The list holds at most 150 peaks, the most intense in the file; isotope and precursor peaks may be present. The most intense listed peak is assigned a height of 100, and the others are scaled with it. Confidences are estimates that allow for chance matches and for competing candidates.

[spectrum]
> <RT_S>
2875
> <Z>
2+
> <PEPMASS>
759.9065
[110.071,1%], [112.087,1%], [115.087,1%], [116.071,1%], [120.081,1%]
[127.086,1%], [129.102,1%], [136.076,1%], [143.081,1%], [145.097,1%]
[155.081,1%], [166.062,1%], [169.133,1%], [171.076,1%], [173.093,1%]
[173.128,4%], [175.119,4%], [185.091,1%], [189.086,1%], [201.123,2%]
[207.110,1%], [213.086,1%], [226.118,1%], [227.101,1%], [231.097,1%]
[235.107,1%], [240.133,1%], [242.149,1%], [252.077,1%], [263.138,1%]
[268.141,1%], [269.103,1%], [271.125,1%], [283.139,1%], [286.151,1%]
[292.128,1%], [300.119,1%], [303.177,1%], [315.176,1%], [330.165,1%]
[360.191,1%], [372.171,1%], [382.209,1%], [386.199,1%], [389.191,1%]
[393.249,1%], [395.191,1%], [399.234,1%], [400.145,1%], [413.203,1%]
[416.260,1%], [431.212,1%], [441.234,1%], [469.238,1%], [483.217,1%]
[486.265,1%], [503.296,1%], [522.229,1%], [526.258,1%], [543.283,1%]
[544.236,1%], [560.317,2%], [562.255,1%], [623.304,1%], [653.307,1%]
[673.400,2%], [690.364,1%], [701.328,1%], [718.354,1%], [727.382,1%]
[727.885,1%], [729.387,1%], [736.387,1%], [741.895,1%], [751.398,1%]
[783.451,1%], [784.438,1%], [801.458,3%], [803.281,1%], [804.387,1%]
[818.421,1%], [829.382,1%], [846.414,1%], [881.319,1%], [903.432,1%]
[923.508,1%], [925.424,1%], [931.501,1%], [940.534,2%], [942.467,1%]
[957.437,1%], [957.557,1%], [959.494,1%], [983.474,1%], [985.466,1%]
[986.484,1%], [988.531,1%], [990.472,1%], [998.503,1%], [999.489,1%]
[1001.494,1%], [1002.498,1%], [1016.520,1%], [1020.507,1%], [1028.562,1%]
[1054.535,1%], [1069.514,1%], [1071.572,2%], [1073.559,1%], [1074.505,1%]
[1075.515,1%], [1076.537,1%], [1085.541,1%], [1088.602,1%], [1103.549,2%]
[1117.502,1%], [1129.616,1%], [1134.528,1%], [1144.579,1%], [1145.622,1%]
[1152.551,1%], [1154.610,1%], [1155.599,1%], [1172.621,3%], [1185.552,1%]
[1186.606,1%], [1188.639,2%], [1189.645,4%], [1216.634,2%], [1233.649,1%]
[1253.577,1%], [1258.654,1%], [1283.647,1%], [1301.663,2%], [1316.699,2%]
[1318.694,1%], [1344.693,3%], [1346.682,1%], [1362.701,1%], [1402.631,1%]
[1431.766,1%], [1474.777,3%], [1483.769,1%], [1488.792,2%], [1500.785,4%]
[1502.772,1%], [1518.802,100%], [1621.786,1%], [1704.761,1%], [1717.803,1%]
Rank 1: SLETMRQLGSLQR
Conf.: confident
Formula: C62H111N21O21S
Monoisotopic mass: 1517.7984 Da
Mass error: +0.0 ppm
Bonds covered: 12 of 12
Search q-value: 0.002
Protein: Ameloblastin (AMBN, Q9NP70)
Residues: 43-55
Protein's organism: Homo sapiens
Precursor neutral mass: 1517.798 Da
Peak labels: 1518.802 is prec | 1189.645 is y(10) | 173.128 is a(2) | 175.119 is y(1) | 1172.621 is y(10)-17 | 1344.693 is b(12) | 801.458 is y(7) | 1301.663 is y(11)-17 | 201.123 is b(2) | 560.317 is y(5) | 940.534 is y(8)-17 | 1103.549 is b(10) | 1071.572 is y(9)-17 | 1216.634 is b(11) | 1316.699 is a(12) | 1188.639 is a(11) | 673.400 is y(6) | 718.354 is b(6) | 1016.520 is b(9) | 286.151 is y(2)-17 | 959.494 is b(8) | 846.414 is b(7) | 751.398 is prec-17^2 | 1318.694 is y(11) | 1085.541 is b(10)-18 | 330.165 is b(3) | 931.501 is a(8) | 303.177 is y(2) | 431.212 is b(4) | 784.438 is y(7)-17 | 112.087 is imm(R-17) | 1088.602 is y(9) | 413.203 is b(4)-18 | 503.296 is y(4) | 416.260 is y(3) | 543.283 is y(5)-17 | 942.467 is b(8)-17 | 399.234 is y(3)-17 | 957.557 is y(8) | 701.328 is b(6)-17 | 1431.766 is y(12) | 829.382 is b(7)-17 | 999.489 is b(9)-17 | 783.451 is y(7)-18 | 818.421 is a(7) | 486.265 is y(4)-17 | 690.364 is a(6) | 998.503 is b(9)-18 | 562.255 is b(5)

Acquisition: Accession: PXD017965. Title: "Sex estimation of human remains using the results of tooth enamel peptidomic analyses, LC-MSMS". Source species: Homo sapiens. Recorded for this sample: material: tooth enamel (archaeological remains). The samples were not digested with a protease. The data come from Q Exactive.